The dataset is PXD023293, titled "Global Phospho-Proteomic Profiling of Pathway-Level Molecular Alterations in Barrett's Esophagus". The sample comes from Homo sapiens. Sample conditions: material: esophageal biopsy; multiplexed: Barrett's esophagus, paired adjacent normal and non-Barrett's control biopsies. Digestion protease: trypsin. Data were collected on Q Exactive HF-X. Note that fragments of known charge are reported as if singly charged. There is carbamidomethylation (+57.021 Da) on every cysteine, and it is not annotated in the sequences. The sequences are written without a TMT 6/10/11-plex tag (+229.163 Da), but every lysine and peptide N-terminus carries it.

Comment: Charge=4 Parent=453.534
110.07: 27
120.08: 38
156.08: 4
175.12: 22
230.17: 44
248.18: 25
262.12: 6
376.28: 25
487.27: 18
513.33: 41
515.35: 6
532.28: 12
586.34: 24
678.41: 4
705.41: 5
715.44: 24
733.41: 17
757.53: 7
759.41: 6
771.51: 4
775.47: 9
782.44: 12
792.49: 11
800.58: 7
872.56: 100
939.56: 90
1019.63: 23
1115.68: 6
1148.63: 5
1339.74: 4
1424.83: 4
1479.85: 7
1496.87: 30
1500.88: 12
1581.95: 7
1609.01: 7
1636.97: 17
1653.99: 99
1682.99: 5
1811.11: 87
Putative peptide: GLKDFPYKR, probability 99%
Mods: only the fixed ones | Chemical formula: C77[13C]12H142N17[15N]3O19 | Explained intensity: 49% | Bonds covered: 4 of 8 | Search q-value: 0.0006 | Order not shown by the fragments: G1-K3, P6-K8
Assignments:
| m/z | ion |
|---|---|
| 175.12 | y1 |
| 792.49 | y4 |
| 939.56 | y5 |
| 757.53 | b3 |
| 872.56 | b4 |
| 1019.63 | b5 |
| 515.35 | y2-NH3 |
| 678.41 | y3-NH3 |
| 775.47 | y4-NH3 |
| 1811.11 | precursor |
| 120.08 | immonium F |
| 230.17 | cleaved tag |